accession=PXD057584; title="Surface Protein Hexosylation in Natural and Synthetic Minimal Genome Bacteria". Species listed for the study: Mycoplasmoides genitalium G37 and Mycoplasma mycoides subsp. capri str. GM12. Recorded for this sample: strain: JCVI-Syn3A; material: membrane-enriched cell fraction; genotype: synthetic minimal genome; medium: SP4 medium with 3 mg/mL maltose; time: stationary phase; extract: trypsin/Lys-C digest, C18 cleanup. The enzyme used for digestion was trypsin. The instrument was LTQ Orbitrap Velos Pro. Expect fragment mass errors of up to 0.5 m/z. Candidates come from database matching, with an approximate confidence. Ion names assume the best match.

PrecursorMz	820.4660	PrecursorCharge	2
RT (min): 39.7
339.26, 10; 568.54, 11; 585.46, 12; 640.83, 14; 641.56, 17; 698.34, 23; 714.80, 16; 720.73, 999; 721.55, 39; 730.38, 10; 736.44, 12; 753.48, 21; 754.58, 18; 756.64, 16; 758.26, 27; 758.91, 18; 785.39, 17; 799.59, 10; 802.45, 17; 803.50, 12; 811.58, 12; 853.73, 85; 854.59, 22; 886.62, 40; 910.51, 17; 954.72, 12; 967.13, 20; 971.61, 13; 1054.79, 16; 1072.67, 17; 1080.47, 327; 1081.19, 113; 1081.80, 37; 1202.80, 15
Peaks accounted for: 1080.47 (b(10))
Peptide candidates:
  DLIILTNTPVAGVE(cam)K: 35%
  other: 65%